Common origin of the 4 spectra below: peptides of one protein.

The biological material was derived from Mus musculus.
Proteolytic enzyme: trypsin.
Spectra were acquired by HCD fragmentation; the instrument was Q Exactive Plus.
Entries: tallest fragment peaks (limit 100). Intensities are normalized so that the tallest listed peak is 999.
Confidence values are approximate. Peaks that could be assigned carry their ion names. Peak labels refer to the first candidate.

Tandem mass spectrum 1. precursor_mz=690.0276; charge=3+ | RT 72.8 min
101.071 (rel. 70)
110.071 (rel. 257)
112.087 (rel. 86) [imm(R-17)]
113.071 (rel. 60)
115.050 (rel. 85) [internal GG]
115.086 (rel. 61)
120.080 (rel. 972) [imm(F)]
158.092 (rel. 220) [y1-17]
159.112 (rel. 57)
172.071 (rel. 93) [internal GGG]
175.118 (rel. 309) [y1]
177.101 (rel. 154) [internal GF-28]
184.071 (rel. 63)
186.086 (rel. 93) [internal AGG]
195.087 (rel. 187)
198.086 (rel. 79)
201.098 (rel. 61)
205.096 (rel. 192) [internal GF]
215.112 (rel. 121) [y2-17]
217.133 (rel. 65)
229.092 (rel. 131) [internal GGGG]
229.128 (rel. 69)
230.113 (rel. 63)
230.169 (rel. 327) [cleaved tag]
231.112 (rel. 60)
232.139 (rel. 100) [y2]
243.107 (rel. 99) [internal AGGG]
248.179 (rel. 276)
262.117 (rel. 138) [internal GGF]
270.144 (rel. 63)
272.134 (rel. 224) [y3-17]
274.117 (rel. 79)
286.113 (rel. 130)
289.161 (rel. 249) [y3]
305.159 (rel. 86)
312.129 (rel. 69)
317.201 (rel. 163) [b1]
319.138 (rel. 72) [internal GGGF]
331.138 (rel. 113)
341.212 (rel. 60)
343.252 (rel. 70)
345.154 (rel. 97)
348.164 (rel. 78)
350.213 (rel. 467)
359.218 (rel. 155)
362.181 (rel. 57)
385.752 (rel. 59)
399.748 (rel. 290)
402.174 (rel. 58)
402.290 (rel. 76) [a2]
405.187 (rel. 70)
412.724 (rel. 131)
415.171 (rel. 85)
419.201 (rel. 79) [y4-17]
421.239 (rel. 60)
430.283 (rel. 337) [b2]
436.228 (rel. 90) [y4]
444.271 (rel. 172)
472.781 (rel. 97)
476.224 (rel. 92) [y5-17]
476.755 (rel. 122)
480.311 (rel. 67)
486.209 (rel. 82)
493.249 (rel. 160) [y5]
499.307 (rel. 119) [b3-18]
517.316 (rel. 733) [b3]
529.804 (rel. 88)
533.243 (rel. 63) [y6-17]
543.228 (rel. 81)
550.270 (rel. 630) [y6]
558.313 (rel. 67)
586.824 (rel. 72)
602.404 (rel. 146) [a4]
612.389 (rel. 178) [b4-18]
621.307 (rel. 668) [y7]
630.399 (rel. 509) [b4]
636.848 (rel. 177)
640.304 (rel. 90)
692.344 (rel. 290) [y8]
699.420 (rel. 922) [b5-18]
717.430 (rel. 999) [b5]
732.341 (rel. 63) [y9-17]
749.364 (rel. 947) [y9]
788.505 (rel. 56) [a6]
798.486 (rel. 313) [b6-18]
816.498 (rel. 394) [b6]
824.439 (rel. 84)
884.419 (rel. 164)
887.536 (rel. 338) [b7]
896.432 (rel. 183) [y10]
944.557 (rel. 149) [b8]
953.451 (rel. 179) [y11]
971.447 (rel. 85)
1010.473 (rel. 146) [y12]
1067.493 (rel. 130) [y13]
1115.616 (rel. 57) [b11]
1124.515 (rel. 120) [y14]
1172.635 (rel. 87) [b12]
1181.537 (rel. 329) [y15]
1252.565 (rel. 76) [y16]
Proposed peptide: [TMT6plex]-SISISVAGGGGGFGAAGGFGGR
Confidence: confident
Competing matches: n/a

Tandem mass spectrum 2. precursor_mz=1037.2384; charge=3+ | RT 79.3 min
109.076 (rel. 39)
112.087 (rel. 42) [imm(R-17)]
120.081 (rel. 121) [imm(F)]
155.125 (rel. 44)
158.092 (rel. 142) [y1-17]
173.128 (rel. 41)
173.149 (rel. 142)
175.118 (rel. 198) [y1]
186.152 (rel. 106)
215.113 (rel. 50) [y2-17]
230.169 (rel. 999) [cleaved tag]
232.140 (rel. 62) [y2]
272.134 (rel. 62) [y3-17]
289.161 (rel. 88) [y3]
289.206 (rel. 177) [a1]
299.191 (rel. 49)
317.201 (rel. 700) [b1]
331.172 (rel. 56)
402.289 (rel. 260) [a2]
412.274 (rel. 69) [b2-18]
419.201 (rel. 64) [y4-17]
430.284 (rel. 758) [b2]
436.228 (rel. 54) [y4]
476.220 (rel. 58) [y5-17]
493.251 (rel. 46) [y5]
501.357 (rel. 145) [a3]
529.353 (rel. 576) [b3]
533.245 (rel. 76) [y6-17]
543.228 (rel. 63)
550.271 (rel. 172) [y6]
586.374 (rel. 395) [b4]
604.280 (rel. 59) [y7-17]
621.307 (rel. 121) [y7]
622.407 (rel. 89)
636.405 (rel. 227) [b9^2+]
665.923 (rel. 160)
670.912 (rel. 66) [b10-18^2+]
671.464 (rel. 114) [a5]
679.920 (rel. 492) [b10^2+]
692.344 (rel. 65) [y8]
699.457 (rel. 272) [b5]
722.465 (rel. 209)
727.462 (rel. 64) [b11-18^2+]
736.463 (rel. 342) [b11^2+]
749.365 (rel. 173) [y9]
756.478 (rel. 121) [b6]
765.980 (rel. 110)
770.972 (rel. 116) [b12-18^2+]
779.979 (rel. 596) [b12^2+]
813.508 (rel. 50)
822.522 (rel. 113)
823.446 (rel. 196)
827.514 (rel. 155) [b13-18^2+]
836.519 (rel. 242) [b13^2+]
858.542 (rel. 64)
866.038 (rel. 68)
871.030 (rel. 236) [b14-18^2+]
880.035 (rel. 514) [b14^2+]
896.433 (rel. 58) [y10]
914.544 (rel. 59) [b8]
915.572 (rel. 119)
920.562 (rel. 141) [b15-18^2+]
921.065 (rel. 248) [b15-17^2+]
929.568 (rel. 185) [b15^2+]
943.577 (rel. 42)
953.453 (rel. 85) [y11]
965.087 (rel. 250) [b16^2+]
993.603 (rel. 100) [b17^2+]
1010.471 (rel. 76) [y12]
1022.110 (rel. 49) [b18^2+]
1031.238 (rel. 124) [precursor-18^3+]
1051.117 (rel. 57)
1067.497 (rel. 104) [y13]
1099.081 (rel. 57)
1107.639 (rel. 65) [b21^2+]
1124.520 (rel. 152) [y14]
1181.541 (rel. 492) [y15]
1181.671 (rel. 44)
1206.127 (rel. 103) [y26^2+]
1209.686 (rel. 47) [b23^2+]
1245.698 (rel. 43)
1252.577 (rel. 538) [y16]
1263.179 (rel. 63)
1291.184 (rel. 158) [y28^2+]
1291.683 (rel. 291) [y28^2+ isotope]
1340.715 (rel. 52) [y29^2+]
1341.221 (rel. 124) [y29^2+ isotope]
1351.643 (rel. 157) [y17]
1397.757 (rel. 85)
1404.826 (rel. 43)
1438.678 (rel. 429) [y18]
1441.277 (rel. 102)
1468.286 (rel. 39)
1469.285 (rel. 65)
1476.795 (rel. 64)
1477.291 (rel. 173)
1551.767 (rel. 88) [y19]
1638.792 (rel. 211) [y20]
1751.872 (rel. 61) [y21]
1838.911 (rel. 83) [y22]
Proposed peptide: [TMT6plex]-SLVGLGGTK[TMT6plex]SISISVAGGGGGFGAAGGFGGR
Confidence: confident
Competing matches: n/a

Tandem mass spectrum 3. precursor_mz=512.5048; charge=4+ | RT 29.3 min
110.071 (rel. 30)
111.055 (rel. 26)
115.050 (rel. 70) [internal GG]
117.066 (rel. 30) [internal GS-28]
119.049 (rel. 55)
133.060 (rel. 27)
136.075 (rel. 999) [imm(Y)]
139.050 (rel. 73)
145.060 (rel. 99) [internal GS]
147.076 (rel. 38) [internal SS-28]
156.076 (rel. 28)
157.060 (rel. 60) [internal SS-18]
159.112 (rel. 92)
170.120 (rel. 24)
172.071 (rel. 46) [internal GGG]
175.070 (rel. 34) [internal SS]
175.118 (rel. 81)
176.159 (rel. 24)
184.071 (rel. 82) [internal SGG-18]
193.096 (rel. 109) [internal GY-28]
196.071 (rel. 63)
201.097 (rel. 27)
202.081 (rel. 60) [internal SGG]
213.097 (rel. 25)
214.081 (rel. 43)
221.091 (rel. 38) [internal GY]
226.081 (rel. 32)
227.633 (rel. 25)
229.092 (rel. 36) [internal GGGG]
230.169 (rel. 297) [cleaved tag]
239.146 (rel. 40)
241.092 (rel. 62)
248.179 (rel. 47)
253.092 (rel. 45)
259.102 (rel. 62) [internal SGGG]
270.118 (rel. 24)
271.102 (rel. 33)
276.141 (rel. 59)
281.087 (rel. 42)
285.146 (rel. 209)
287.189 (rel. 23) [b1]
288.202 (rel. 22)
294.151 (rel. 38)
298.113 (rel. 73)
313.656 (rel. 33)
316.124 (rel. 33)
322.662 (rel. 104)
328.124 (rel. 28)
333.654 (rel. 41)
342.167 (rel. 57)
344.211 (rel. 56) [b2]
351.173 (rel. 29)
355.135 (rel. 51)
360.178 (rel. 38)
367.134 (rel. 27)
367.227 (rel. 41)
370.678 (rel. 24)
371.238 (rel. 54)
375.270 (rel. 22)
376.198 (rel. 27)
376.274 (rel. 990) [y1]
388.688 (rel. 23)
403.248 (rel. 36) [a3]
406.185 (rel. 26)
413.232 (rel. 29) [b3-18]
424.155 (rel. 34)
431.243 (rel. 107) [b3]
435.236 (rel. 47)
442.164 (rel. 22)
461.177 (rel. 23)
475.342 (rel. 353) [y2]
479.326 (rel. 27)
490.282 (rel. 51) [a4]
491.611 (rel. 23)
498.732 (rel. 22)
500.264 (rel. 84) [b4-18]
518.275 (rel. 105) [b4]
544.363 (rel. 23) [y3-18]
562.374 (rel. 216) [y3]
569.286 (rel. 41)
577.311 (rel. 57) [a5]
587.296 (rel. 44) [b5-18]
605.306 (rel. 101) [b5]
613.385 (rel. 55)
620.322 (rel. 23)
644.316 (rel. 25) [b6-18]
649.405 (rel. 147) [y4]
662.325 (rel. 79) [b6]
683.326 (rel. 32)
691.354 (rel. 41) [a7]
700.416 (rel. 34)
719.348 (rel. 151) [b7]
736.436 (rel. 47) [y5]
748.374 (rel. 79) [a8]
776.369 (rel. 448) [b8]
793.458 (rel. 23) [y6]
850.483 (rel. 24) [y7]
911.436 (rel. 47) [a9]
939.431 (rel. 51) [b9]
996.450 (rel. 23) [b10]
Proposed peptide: [TMT6plex]-GGSSSGGGYGSGGGGSSSVK[TMT6plex]
Confidence: confident
Competing matches: n/a

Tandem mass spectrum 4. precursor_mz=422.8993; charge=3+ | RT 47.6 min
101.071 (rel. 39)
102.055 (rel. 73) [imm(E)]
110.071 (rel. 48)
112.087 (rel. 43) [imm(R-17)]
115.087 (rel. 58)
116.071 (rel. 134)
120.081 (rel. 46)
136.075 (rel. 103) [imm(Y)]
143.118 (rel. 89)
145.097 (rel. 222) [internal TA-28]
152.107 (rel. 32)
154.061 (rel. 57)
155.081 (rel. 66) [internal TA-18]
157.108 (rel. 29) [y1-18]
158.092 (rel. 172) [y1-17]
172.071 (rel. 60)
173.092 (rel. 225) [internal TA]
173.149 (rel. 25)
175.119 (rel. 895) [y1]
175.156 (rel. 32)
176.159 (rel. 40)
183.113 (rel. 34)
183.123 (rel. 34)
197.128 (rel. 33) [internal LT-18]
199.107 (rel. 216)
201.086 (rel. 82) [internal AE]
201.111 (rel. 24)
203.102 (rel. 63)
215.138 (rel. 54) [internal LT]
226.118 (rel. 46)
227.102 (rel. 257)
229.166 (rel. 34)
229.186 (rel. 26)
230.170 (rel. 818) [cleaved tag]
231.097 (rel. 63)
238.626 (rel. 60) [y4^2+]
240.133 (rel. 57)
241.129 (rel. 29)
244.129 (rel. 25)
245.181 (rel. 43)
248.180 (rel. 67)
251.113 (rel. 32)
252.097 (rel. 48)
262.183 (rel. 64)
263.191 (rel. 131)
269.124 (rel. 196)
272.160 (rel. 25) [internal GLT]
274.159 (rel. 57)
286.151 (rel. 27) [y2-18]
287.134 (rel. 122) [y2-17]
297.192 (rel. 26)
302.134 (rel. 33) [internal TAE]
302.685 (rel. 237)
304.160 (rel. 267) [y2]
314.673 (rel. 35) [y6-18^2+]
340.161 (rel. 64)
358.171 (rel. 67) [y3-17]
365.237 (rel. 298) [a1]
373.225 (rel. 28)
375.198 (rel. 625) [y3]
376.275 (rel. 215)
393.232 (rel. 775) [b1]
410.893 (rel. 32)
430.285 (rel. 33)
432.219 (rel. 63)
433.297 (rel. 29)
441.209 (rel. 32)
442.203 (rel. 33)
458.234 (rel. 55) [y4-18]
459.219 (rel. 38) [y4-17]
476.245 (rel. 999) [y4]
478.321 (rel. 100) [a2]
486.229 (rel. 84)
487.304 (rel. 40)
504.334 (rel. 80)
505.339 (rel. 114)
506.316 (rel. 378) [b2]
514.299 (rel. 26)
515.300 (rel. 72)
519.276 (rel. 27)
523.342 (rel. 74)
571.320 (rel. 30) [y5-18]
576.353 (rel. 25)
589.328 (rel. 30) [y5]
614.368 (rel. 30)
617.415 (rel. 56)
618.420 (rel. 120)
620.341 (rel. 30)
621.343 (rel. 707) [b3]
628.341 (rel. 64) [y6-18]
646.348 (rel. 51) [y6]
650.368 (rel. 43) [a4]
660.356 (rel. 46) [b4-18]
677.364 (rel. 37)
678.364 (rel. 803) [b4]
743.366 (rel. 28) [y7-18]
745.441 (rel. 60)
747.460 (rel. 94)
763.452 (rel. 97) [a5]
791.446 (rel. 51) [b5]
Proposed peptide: [TMT6plex]-YLDGLTAER
Confidence: confident
Competing matches: n/a

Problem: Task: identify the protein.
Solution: Keratin, type II cytoskeletal 2 epidermal (KRT2, P35908, Homo sapiens).

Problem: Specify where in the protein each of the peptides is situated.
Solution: SLVGLGGTKSISISVAGGGGGFGAAGGFGGR (62-92), SISISVAGGGGGFGAAGGFGGR (71-92), YLDGLTAER (239-247), GGSSSGGGYGSGGGGSSSVK (604-623).

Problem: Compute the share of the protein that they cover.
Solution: The peptides include 60 of the 639 residues of the protein (9%).